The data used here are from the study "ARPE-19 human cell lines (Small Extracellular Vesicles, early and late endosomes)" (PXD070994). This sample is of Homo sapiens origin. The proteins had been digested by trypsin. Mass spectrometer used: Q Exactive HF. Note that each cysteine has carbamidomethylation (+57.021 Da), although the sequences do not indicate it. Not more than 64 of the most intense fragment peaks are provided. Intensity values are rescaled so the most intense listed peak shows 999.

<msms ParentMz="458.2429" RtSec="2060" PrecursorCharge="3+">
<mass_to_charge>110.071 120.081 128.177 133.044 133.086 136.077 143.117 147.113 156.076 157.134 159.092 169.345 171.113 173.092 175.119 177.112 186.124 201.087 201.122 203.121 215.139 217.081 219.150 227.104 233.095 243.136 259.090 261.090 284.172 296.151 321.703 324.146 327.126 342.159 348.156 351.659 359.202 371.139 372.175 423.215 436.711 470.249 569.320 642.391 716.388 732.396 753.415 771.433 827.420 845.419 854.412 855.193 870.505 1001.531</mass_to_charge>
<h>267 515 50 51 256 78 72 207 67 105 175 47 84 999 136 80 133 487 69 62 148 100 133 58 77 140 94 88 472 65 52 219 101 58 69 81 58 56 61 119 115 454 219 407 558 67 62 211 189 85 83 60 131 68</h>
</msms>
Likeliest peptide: IEEMVEPLREK
Reliability: confident, 99%
Could also be: n/a
Modifications: none
Chemical formula: C59H101N15O20S
Bond coverage: 6 of 10
Organism: Homo sapiens
Measured neutral mass: 1371.707 Da
Order taken from the database: I1-E2, P7-E10
What each peak is:
  147.113 y(1)
  642.391 y(5)
  321.703 y(5)²⁺
  771.433 y(6)
  870.505 y(7)
  1001.531 y(8)
  243.136 b(2)
  372.175 b(3)
  753.415 y(6)-H2O
  215.139 a(2)
Apparently also in the isolation window: AEFVWHK, charge 2, m/z 458.74; its peaks: b(2) 201.087, y(2) 284.172, b(3) 348.156, y(3) 470.249, y(4) 569.320, y(5) 716.388